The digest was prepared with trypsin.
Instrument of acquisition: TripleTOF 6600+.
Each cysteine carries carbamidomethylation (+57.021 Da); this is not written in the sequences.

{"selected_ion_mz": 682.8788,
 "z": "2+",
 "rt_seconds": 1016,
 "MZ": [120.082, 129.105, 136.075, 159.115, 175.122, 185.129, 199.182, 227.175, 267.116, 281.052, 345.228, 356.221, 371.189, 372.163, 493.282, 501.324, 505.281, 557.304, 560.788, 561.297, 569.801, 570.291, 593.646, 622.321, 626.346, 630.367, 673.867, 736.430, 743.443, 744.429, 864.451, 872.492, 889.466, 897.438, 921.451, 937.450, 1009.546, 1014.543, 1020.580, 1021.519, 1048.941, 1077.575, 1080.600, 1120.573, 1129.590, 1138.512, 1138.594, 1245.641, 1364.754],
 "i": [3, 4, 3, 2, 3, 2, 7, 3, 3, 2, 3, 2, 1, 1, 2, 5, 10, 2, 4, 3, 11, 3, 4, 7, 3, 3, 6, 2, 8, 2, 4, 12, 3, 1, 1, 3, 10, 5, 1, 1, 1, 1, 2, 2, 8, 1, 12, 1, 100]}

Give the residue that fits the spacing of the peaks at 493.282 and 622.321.
A residue mass of 129.043, that of glutamate (E), matches the observed gap of 129.039.

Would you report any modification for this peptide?
Modifications to report: none.

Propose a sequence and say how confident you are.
{"IIEHELEGVGIR": 0.99}

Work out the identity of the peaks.
175.122 y1, 345.228 y3, 501.324 y5, 630.367 y6, 743.443 y7, 872.492 y8, 1009.546 y9, 505.281 y9 2+, 1138.594 y10, 569.801 y10 2+, 626.346 y11 2+, 227.175 b2, 356.221 b3, 493.282 b4, 622.321 b5, 864.451 b7, 921.451 b8, 1077.575 b10, 1120.573 y10-H2O, 560.788 y10-H2O 2+, 561.297 y10-NH3 2+, 199.182 a2, 673.867 p-H2O 2+

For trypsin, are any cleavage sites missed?
Zero.

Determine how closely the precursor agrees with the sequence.
m/z calculated: 682.8803. Resulting error: -2.1 ppm.

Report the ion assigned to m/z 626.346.
m/z 626.346 = y11 2+; the last 11 residues (IEHELEGVGIR), charge 2+.

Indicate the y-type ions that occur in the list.
y1, y3, y5, y6, y7, y8, y9, y10 and y11.